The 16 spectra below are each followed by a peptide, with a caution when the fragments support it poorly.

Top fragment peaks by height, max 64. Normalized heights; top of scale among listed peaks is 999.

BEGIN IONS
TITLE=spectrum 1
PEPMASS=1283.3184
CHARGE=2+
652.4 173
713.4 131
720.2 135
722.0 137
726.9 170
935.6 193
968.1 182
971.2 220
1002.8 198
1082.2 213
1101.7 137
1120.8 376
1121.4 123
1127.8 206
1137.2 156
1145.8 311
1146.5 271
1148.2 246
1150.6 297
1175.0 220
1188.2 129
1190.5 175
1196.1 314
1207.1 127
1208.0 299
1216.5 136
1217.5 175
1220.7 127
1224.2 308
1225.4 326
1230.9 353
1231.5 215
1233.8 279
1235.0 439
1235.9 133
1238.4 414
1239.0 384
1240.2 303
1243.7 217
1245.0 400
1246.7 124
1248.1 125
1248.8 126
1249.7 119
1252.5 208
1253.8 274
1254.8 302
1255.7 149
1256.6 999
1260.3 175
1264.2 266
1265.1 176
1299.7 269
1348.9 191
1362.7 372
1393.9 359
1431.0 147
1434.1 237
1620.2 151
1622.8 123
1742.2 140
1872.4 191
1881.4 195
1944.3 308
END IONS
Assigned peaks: no assignments
Candidates: unassigned

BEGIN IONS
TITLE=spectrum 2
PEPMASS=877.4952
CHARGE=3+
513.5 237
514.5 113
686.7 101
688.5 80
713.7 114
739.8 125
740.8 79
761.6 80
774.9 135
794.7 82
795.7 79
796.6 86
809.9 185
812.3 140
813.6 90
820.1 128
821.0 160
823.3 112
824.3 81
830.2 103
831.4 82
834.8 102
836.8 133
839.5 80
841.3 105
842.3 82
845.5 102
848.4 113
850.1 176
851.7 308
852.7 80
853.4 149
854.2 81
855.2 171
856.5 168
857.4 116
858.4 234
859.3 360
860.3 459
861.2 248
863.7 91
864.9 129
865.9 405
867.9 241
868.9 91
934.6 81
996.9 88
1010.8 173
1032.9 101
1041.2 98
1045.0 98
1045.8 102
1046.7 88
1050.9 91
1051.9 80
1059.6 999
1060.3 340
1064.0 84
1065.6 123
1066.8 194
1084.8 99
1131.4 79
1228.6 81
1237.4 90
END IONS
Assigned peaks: no assignments
Candidates: no confident match

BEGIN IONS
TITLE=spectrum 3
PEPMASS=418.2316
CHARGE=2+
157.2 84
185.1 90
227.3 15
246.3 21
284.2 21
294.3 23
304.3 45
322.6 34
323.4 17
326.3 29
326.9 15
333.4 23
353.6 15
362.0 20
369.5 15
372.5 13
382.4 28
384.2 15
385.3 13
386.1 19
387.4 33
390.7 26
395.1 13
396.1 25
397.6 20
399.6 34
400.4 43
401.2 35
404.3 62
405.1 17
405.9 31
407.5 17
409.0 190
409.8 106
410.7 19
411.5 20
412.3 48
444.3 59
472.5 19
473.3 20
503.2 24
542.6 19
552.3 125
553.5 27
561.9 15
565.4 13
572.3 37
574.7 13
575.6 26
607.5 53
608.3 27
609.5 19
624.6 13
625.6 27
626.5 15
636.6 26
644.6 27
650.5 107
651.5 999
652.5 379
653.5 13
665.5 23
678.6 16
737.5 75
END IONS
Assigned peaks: 294.3 y2, 552.3 y4, 651.5 y5, 185.1 b2, 284.2 b3, 157.2 a2, 553.5 y4 isotope, 652.5 y5 isotope
Candidates:
* AIVEEFK [30%]

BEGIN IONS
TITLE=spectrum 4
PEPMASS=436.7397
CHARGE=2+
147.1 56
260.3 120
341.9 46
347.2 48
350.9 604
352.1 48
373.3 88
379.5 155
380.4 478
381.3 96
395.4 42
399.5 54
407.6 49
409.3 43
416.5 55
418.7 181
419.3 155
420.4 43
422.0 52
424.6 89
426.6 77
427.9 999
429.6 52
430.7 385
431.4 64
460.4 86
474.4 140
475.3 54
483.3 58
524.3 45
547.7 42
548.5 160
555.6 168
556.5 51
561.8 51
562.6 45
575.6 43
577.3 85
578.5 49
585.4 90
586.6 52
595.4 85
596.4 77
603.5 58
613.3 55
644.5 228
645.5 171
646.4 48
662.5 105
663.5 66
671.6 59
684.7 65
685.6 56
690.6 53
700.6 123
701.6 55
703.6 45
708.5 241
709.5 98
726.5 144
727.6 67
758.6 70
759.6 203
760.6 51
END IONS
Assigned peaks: 147.1 y1, 260.3 y2, 373.3 y3, 474.4 y4, 603.5 y5, 700.6 y6, 350.9 y6²⁺, 379.5 y7²⁺, 613.3 b6, 726.5 b7, 585.4 y5-H2O, 595.4 b6-H2O, 708.5 b7-H2O, 427.9 p-H2O²⁺, 475.3 y4 isotope, 701.6 y6 isotope, 709.5 b7-H2O isotope, 727.6 b7 isotope
Candidates:
* DGPETLLK [98%]
Mass error: -0.3 ppm | Explained intensity: 43% | Cleavages seen: 7 of 7 | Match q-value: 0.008 | Residues whose order the peaks leave open: none

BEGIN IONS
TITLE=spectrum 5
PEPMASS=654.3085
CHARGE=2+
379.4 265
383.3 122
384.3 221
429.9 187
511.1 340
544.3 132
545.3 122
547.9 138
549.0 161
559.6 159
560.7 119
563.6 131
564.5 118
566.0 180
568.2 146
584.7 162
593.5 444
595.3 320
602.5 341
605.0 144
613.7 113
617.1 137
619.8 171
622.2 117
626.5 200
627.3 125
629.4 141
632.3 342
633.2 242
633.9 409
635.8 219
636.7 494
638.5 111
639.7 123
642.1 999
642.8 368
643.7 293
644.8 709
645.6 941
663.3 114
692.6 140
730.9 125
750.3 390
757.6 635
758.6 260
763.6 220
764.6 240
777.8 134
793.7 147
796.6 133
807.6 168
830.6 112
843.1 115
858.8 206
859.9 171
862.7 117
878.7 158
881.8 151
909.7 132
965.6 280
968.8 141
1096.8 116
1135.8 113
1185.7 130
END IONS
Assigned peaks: no assignments
Candidates: not identified

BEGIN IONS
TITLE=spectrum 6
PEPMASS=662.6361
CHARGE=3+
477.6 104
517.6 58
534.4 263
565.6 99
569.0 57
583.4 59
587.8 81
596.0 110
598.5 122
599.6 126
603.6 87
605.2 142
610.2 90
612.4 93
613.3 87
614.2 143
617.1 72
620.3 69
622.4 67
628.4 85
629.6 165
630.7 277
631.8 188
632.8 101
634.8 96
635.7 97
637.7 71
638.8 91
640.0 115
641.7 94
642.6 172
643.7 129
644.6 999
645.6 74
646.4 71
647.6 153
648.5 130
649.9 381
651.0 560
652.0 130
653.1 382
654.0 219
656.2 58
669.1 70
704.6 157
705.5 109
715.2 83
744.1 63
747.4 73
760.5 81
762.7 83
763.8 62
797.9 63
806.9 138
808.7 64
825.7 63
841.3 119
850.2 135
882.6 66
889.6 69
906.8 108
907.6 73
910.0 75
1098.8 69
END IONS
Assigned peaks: 889.6 y8, 882.6 b8, 477.6 b9²⁺, 641.7 b13²⁺, 850.2 b17²⁺
Candidates:
* RPAENGQEAGSGQGDEDIR [25%]

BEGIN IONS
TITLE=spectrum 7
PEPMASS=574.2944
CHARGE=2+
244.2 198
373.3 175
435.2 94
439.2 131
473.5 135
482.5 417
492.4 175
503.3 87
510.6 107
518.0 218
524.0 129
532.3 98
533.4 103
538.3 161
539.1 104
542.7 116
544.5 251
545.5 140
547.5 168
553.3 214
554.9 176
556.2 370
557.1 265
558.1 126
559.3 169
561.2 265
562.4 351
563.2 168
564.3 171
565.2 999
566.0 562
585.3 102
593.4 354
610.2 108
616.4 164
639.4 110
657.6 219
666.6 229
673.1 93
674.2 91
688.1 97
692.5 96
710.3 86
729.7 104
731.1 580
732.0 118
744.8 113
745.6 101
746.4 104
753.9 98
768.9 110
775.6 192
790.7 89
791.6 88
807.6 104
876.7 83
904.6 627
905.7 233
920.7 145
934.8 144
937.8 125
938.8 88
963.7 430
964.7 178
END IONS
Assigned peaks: 373.3 y3, 559.3 y4, 616.4 y5, 876.7 y7, 963.7 y8, 482.5 y8²⁺, 532.3 b5, 775.6 b7, 904.6 b8, 244.2 y2 or a3, 565.2 p-H2O²⁺, 905.7 b8 isotope, 964.7 y8 isotope
Candidates:
* AISM[Oxidation]LGWEPK [95%]
Mass error: -0.1 ppm | Explained intensity: 32% | Cleavages seen: 6 of 9 | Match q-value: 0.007 | Residues whose order the peaks leave open: A1-I2, M4-L5, P9-K10

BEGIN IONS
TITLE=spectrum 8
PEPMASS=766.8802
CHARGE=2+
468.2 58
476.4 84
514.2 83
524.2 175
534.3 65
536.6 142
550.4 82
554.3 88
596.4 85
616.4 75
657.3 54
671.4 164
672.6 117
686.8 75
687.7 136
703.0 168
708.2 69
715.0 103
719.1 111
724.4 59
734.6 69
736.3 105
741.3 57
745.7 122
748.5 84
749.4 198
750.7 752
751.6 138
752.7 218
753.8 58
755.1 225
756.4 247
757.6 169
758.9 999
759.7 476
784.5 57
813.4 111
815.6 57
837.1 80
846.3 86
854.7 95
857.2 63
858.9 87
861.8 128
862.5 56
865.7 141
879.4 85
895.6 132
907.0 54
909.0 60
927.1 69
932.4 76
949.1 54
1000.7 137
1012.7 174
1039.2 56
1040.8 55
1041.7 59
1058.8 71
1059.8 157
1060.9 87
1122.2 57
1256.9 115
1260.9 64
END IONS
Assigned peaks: no assignments
Candidates: no confident match

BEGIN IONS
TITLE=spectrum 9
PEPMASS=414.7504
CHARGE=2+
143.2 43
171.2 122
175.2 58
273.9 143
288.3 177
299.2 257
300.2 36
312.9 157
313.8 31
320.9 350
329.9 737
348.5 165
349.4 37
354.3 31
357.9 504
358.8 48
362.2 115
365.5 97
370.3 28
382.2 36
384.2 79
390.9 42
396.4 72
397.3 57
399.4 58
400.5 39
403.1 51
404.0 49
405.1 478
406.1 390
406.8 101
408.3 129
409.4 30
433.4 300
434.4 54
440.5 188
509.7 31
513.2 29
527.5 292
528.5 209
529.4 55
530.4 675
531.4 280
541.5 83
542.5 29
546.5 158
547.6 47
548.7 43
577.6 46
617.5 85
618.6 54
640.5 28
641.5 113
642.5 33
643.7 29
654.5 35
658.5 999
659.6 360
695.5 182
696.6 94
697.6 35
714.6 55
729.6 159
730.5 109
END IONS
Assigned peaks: 175.2 y1, 288.3 y2, 530.4 y4, 658.5 y5, 329.9 y5²⁺, 729.6 y6, 365.5 y6²⁺, 171.2 b2, 299.2 b3, 541.5 b5, 654.5 b6, 399.4 y3-H2O, 640.5 y5-H2O, 641.5 y5-NH3, 143.2 a2, 531.4 y4 isotope, 542.5 b5 isotope, 642.5 y5-NH3 isotope, 659.6 y5 isotope
Candidates:
* VAQLELR [65%]

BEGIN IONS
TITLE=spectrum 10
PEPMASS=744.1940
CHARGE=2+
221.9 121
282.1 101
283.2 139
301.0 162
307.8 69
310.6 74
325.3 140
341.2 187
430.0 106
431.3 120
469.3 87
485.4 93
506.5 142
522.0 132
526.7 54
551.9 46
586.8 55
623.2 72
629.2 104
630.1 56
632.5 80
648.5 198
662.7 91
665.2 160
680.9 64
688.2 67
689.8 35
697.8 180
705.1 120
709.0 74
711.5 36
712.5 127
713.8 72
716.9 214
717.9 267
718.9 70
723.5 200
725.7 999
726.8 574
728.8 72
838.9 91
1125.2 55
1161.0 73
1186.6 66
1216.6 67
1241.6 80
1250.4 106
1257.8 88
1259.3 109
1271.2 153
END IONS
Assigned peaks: no assignments
Candidates: unassigned

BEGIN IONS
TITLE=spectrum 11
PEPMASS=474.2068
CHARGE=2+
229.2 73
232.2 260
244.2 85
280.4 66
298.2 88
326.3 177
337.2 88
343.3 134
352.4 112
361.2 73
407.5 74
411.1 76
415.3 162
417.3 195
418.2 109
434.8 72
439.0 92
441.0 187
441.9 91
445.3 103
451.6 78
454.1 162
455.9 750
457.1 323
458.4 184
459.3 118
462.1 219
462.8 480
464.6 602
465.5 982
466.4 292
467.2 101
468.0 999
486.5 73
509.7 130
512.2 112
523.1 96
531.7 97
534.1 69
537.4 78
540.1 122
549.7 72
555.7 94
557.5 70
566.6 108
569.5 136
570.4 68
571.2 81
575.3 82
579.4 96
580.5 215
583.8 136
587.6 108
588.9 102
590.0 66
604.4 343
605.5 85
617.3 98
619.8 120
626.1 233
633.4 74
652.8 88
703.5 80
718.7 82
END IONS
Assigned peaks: 232.2 y2, 361.2 y3, 604.4 y6, 703.5 y7, 326.3 b3-H2O, 512.2 b5-H2O, 465.5 p-H2O²⁺, 605.5 y6 isotope
Candidates:
* EDVEGGEGR [70%]

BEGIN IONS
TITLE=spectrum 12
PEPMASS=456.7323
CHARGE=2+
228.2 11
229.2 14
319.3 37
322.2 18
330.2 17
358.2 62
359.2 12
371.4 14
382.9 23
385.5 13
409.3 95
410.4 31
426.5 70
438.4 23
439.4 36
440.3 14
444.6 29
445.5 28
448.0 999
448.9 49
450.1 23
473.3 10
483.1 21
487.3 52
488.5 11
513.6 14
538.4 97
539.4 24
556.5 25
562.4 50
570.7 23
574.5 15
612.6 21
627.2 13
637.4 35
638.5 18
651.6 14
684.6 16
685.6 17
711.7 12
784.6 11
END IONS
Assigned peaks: 409.3 y3, 538.4 y4, 637.4 y5, 319.3 y5²⁺, 358.2 b3-NH3, 487.3 b4-NH3, 448.0 p-H2O²⁺, 359.2 b3-NH3 isotope, 410.4 y3 isotope, 488.5 b4-NH3 isotope, 539.4 y4 isotope, 638.5 y5 isotope
Candidates:
* QFVESFR [85%]
Mass error: -0.1 ppm | Explained intensity: 70% | Cleavages seen: 3 of 6 | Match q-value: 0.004 | Residues whose order the peaks leave open: Q1-F2, S5-R7

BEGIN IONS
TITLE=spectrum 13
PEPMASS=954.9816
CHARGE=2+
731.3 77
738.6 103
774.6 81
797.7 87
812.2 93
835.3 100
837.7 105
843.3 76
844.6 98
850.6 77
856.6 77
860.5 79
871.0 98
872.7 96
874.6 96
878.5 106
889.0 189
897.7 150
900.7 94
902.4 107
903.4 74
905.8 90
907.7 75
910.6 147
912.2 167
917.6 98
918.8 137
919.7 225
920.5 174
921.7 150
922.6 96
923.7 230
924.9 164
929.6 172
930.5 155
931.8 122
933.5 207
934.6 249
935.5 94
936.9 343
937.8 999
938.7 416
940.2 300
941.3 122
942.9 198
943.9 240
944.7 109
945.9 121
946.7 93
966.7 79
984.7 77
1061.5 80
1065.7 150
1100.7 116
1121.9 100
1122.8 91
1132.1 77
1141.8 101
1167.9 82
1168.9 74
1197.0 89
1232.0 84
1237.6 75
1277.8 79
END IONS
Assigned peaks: 844.6 b8, 945.9 p-H2O²⁺
Candidates:
* VVVQTTSEVDILDDGYR [30%]

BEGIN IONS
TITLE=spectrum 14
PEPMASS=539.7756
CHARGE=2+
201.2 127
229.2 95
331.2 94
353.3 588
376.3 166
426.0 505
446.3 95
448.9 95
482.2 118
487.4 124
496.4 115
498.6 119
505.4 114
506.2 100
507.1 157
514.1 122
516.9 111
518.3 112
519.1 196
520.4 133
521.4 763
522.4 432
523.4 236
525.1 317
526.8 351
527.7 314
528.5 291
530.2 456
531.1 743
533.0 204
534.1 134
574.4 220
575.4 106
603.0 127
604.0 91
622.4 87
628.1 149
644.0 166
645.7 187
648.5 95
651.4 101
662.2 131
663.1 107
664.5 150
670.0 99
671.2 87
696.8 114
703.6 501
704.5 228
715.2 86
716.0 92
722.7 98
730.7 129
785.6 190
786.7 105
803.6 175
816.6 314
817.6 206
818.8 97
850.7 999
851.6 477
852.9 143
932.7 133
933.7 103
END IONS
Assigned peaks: 446.3 y4, 574.4 y5, 703.6 y6, 850.7 y7, 426.0 y7²⁺, 229.2 b2, 376.3 b3, 505.4 b4, 803.6 b7, 932.7 b8, 487.4 b4-H2O, 785.6 b7-H2O, 201.2 a2, 531.1 p-H2O²⁺, 575.4 y5 isotope, 786.7 b7-H2O isotope, 851.6 y7 isotope
Candidates:
* DLFEQAVEK [98%]
Mass error: +2.2 ppm | Explained intensity: 36% | Cleavages seen: 6 of 8 | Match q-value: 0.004 | Residues whose order the peaks leave open: D1-L2, A6-V7

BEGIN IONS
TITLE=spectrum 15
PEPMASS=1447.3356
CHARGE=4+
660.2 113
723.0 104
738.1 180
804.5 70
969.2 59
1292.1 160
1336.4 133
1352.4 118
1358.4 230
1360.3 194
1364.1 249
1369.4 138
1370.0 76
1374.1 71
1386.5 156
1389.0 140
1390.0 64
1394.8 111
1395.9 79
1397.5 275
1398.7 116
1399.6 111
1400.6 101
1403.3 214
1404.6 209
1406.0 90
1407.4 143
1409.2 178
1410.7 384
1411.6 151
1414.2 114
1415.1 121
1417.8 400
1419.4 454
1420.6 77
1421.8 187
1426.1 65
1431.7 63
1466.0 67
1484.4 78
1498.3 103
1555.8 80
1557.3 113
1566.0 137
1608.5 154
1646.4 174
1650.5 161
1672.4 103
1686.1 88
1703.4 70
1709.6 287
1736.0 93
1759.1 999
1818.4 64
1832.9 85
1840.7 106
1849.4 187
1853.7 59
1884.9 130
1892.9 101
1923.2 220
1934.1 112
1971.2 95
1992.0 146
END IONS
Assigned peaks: no assignments
Candidates: unassigned

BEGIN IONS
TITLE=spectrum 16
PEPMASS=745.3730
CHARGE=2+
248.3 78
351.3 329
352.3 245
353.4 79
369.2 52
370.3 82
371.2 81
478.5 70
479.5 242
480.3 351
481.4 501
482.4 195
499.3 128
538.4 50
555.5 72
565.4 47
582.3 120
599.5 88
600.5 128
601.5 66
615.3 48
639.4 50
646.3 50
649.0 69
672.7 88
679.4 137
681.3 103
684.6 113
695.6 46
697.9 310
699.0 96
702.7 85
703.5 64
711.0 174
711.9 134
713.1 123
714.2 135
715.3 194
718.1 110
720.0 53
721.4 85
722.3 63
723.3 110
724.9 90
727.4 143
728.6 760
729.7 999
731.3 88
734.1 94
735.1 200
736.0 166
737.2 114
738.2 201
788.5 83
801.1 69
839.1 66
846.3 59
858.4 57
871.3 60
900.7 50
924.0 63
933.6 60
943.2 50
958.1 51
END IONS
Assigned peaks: no assignments
Candidates: none found

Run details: The sample derives from Selaginella moellendorffii. Native extract in Tris/NaCl/NP40 buffer; SEC or triple-column ion exchange (PolyWax, PolyWax, PolyCAT) HPLC fractionation; SP3 or ultrafiltration buffer exchange, reduction/alkylation, trypsin digest, C18 desalting; 75 min data-dependent LC-MS/MS on Orbitrap Fusion/Lumos. Enzyme: trypsin. Instrument | Orbitrap Fusion Lumos. Fragments were measured at unit resolution, so match them within 0.5 m/z.